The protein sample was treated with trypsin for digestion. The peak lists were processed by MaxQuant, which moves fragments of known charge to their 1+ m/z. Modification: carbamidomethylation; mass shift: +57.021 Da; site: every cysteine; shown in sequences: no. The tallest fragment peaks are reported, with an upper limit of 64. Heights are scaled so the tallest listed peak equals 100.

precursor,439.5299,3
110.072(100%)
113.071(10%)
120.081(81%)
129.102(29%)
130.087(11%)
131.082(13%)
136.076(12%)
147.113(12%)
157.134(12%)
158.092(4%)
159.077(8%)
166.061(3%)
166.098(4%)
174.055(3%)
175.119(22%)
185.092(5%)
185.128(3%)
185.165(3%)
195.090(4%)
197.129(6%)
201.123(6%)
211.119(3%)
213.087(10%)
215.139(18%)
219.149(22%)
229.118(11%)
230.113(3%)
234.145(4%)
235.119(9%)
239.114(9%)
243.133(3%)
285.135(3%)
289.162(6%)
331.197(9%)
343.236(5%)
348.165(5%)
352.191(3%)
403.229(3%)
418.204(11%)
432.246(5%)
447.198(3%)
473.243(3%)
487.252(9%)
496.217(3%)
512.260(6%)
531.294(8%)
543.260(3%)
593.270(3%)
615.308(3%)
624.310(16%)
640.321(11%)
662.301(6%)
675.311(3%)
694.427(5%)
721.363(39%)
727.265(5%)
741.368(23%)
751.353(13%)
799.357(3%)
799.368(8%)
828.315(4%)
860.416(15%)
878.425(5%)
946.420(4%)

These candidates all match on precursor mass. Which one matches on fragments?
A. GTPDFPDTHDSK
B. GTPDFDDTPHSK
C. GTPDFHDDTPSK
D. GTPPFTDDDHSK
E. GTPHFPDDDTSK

C, which is GTPDFHDDTPSK.

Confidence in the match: 99%
Interpreted peaks: 110.072 imm. H; 120.081 imm. F; 129.102 y1-18; 131.082 a2; 147.113 y1; 130.087 y1-17; 331.197 y3; 159.077 b2; 662.301 y6; 727.265 internal-PDFHDD; 432.246 y4; 946.420 y8; 234.145 y2; 799.357 y7